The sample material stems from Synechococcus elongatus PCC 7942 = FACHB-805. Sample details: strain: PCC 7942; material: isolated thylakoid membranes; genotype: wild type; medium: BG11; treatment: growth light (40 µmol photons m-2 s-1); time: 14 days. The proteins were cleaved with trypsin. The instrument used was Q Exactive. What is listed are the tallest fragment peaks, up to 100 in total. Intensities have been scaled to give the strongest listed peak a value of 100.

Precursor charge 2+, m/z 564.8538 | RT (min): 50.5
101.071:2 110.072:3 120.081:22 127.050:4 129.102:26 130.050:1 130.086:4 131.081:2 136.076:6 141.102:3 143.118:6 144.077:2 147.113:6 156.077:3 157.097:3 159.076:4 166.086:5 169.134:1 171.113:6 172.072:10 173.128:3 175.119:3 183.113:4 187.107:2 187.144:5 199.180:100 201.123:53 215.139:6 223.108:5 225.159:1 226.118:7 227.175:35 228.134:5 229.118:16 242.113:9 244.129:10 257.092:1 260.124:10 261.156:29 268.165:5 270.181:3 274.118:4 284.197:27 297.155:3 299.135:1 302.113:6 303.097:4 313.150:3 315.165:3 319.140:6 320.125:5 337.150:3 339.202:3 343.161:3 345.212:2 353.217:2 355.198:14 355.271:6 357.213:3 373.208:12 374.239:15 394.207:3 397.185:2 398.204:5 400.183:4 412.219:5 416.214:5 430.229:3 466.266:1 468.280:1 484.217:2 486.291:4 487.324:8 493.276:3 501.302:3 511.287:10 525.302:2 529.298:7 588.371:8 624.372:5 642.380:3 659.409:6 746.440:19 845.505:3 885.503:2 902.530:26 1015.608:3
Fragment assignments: y1 147.11; y2 261.16; y3 374.24; y4 487.32; y5 588.37; y6 659.41; y7 746.44; y8 845.51; y9 902.53; y10 1015.61; b2 227.18; b3 284.20; b7 642.38; y1-H2O 129.10; y1-NH3 130.09; y2-NH3 244.13; y3-NH3 357.21; y9-NH3 885.50; b7-H2O 624.37; a2 199.18; int SA-CO 131.08; int LG-CO 143.12; int GV 157.10; int SA 159.08; int LG 171.11; int VS 187.11; int TL-CO 187.14; int TL 215.14; int IN 228.13; int SAT-H2O 242.11; int SAT 260.12; int LGV 270.18; int GVSA 315.17; int SATL 373.21
Potential peptides:
  LLGVSATLINK, probability 0.99
Molecular formula: C51H93N13O15 | Calculated monoisotopic mass: 1127.6914 Da | Explained intensity: 59% | Cleavages seen: 10 of 10 | Taxon: Synechococcus elongatus | Precursor neutral mass: 1127.693 Da | Stretches of unproven order: none